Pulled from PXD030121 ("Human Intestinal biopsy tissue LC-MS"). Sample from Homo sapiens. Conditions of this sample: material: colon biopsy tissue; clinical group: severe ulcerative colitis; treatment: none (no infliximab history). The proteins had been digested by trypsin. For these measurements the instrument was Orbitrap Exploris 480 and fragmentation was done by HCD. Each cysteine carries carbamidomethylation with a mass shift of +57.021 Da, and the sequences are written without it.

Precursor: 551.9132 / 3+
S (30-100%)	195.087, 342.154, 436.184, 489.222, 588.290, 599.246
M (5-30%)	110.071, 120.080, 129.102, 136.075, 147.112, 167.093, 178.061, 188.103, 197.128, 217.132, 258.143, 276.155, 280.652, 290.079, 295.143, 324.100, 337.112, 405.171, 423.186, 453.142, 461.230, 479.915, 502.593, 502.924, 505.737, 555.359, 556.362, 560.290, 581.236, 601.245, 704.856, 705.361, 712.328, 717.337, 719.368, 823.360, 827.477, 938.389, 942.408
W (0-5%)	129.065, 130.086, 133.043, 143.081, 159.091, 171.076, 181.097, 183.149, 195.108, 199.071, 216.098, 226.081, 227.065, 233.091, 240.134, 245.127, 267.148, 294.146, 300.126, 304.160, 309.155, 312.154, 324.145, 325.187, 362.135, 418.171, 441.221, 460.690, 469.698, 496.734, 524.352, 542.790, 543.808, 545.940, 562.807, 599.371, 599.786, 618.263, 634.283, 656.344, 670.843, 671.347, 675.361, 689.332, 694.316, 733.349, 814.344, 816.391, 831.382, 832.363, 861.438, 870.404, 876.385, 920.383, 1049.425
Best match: GHFFVED(-h2o)QIYCEK - 80%; or GHFFVE(-h2o)DQIYCEK - 5%
Protein: PDZ and LIM domain protein 1 (PDLIM1, O00151) | Protein's organism: Homo sapiens
Assignments (top candidate):
- y1, 147.112
- y2, 276.155
- y3, 436.184
- y4, 599.246
- y4++, 300.126
- y5, 712.328
- b2, 195.087
- b3, 342.154
- b4, 489.222
- b5, 588.290
- b6, 717.337
- b7, 814.344
- b8, 942.408
- y1-H2O, 129.102
- y1-NH3, 130.086
- y2-H2O, 258.143
- y3-H2O, 418.171
- y4-H2O, 581.236
- y5-H2O, 694.316
- y6-NH3, 823.360
- y7-NH3, 920.383
- y7-NH3++, 460.690
- y8-NH3, 1049.425
- b3-H2O, 324.145
- a2, 167.093
- a4, 461.230
- internal ED(-h2o)-CO, 199.071
- internal D(-h2o)Q, 226.081
- internal ED(-h2o), 227.065
- internal FF-CO, 267.148
- internal CE, 290.079
- internal FF, 295.143
- internal YC, 324.100
- internal YCE, 453.142
- H immonium, 110.071
- F immonium, 120.080
- C(cam) immonium, 133.043
- Y immonium, 136.075